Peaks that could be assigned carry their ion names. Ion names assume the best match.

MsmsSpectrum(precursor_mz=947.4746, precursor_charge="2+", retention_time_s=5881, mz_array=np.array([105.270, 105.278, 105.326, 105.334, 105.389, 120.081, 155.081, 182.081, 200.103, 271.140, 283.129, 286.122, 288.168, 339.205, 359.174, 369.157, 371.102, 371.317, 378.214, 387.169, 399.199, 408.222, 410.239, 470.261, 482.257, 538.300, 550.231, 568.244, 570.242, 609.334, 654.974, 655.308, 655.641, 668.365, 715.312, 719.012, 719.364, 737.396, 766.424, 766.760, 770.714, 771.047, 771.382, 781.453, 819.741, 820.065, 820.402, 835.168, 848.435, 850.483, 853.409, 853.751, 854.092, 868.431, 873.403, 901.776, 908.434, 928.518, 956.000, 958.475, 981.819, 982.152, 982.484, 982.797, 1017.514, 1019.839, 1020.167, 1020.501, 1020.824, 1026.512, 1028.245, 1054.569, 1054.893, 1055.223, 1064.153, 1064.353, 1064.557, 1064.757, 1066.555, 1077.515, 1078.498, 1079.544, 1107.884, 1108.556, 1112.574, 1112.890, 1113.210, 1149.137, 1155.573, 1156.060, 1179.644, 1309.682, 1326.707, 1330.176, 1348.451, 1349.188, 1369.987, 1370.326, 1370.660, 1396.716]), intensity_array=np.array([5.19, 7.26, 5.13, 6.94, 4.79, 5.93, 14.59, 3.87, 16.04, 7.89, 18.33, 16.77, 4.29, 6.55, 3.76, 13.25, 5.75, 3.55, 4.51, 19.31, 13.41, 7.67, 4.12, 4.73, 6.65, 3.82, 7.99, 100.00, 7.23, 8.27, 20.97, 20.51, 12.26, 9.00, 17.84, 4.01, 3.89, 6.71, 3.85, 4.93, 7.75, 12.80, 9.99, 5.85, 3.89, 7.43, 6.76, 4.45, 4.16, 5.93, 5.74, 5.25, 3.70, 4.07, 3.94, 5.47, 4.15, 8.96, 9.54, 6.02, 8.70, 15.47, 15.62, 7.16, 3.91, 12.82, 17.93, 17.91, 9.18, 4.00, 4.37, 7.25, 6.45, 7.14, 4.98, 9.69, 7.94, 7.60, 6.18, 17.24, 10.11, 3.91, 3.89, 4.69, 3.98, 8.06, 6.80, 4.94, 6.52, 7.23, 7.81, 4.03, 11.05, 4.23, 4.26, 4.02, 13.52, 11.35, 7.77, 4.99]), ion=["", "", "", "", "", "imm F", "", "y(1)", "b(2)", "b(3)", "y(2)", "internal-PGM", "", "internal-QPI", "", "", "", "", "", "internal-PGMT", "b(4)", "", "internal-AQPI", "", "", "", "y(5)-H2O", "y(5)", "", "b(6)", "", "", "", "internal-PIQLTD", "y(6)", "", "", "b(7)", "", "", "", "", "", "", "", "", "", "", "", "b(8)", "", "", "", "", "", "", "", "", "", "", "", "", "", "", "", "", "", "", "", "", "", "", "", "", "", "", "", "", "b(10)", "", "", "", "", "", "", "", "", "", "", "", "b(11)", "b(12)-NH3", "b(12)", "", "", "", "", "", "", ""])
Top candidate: AQAQPIQLTDLFPGMTY
Match confidence: high
PTMs: none | Molecular formula: C86H132N20O26S | Monoisotopic mass: 1892.9342 Da | Matched intensity: 33% | Cleavages seen: 11 of 16 | Protein match: Neurofascin (Nfasc, P97685) | Measured neutral mass: 1892.935 Da | Termini: one end was not made by the enzyme

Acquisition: organism=Rattus norvegicus. Recorded for this sample: strain: Sprague-Dawley; material: primary hippocampal neurons; extract: streptavidin pull-down of biotinylated proteins. The peptides come from proteins digested with trypsin. Fragmented by HCD.